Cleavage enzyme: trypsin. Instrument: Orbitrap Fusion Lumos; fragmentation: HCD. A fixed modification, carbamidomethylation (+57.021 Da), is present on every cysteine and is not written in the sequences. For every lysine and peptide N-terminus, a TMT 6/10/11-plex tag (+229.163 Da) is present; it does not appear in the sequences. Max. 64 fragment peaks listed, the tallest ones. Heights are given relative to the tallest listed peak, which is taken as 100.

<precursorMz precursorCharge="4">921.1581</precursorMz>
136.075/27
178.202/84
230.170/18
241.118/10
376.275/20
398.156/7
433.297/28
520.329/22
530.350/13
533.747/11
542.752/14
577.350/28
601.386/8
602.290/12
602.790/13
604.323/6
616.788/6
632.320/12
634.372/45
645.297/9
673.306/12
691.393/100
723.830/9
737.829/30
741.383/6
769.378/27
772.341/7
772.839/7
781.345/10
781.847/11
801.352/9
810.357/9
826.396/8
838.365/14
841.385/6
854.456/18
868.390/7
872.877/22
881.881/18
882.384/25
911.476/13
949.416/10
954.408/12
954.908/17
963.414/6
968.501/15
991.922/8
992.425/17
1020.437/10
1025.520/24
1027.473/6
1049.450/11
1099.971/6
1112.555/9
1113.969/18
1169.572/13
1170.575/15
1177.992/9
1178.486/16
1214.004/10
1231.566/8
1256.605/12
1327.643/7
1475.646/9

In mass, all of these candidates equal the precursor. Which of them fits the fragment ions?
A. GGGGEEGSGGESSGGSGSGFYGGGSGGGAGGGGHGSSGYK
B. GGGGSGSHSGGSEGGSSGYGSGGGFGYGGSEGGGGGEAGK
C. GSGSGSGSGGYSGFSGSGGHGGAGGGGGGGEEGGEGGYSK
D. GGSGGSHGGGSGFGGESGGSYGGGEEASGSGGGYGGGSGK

D - GGSGGSHGGGSGFGGESGGSYGGGEEASGSGGGYGGGSGK.

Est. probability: 99%
Annotated peaks: 136.075 is Imm-Y; 230.170 is whole tag; 376.275 is y1; 433.297 is y2; 520.329 is y3; 533.747 is b12-H2O++; 542.752 is b12++; 577.350 is y4; 604.323 is a6; 632.320 is b6; 634.372 is y5; 673.306 is b15++; 691.393 is y6; 737.829 is b16++; 741.383 is a7; 769.378 is b7; 772.341 is b17-H2O++; 772.839 is b17-H2O++ isotope; 781.345 is b17++; 781.847 is b17++ isotope; 826.396 is b8; 838.365 is b19++; 841.385 is y18-H2O++; 854.456 is y7; 872.877 is b20-H2O++; 881.881 is b20++; 882.384 is b20++ isotope; 911.476 is y8; 954.408 is b21-H2O++; 954.908 is b21-H2O++ isotope; 963.414 is b21++; 968.501 is y9; 991.922 is b22++; 992.425 is b22++ isotope; 1020.437 is b23++; 1025.520 is y10; 1027.473 is b11; 1112.555 is y11; 1169.572 is y12; 1170.575 is y12 isotope; 1177.992 is b26++; 1178.486 is b26++ isotope; 1231.566 is b13; 1256.605 is y13; 1327.643 is y14